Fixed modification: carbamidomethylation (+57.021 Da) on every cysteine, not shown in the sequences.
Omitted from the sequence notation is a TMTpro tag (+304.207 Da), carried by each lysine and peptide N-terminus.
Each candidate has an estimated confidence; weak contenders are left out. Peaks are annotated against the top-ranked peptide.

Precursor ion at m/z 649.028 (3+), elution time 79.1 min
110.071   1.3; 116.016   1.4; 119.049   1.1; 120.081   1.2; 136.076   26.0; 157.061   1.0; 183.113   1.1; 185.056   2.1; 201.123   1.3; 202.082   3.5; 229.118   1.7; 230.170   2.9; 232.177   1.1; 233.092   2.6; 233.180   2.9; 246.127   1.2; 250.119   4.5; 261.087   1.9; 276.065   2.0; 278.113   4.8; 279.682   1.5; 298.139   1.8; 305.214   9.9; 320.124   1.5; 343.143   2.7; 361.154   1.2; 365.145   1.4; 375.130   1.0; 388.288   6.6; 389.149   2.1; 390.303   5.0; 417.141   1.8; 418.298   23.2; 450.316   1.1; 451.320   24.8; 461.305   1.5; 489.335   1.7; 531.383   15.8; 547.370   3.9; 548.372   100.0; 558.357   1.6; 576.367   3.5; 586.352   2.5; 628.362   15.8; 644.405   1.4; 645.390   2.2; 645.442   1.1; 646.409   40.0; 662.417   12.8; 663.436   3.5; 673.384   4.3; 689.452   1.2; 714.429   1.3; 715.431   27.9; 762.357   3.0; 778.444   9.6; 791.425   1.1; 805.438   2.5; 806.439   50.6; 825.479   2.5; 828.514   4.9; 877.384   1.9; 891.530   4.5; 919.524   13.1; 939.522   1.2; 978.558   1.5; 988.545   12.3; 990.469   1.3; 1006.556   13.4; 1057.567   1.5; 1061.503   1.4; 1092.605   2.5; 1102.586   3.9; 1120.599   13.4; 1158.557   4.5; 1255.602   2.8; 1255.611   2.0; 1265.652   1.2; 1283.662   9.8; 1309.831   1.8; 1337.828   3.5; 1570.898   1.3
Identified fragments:
451.32  y1
548.37  y2
662.42  y3
825.48  y4
939.52  y5
418.30  b1
531.38  b2
646.41  b3
806.44  b4
919.52  b5
1006.56  b6
1120.60  b7
1283.66  b8
644.41  y3-H2O
645.39  y3-NH3
988.55  b6-H2O
1102.59  b7-H2O
1265.65  b8-H2O
390.30  a1
778.44  a4
891.53  a5
978.56  a6
1092.61  a7
183.11  int LS-H2O
201.12  int LS
202.08  int SN
229.12  int LD
250.12  int NY-CO
276.07  int DC
278.11  int NY
343.14  int CLS-H2O
361.15  int CLS
365.15  int SNY
389.15  int LDC
136.08  imm Y
305.21  whole tag
Best hit: ILDCLSNYNPK (confident, 99%)
Modifications: only the fixed ones | Monoisotopic mass: 1944.0636 Da | Share of listed intensity explained: 75% | Protein: AP-2 complex subunit beta (Ap2b1, P62944) | Position in protein: 222-232 | Termini: one end was not made by the enzyme

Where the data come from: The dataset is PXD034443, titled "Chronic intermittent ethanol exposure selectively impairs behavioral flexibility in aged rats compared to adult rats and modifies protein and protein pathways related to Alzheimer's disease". Sample organism: Rattus norvegicus. Experimental condition: material: hippocampus; time: aged (70 weeks old at start); tmt mix: ethanol gavage and water gavage rats; fraction: 15. The peptides result from digestion with trypsin. MS used: Q Exactive HF.